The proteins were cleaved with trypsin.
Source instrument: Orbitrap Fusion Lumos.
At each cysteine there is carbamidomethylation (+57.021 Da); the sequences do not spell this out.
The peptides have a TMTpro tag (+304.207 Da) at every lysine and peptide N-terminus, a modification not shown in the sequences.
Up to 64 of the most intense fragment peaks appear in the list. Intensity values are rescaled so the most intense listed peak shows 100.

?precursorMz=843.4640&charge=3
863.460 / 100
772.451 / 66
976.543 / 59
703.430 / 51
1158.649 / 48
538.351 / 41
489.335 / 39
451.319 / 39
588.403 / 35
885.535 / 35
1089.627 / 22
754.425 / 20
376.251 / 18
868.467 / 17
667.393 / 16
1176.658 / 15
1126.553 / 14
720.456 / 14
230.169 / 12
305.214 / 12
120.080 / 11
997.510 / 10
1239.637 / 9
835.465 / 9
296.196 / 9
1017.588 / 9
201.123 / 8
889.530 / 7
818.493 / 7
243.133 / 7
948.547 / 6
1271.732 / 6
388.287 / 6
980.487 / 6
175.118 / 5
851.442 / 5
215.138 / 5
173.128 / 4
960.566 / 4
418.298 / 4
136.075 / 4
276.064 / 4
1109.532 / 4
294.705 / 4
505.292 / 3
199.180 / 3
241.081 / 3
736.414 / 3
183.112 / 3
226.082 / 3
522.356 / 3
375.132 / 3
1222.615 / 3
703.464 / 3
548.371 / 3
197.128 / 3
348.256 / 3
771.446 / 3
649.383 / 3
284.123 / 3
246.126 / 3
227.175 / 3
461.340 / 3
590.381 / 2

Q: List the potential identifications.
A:
* AIVDCIISIIEENSESK | very strong, 99%

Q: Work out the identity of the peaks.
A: internal-IS-28 at 173.128, internal-IS-18 at 183.112, internal-II-28 at 199.180, internal-IS at 201.123, internal-IE-28 at 215.138, internal-II at 227.175, internal-IE at 243.133, internal-DC at 276.064, tag ion at 305.214, a1 at 348.256, internal-VDC at 375.132, b1 at 376.251, y1 at 451.319, a2 at 461.340, b2 at 489.335, y2 at 538.351, b3 at 588.403, y3-18 at 649.383, y3 at 667.393, b4 at 703.430, y4-18 at 736.414, y4 at 754.425, a5 at 835.465, y5-17 at 851.442, b5 at 863.460, y5 at 868.467, a6 at 948.547, b6 at 976.543, y6-17 at 980.487, y6 at 997.510, b7 at 1089.627, y7-17 at 1109.532, y7 at 1126.553, b8-18 at 1158.649, b8 at 1176.658, y8-17 at 1222.615, y8 at 1239.637, b9-18 at 1271.732

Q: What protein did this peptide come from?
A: Coatomer subunit gamma-1 (Copg1, Q9QZE5), residues 416 to 432.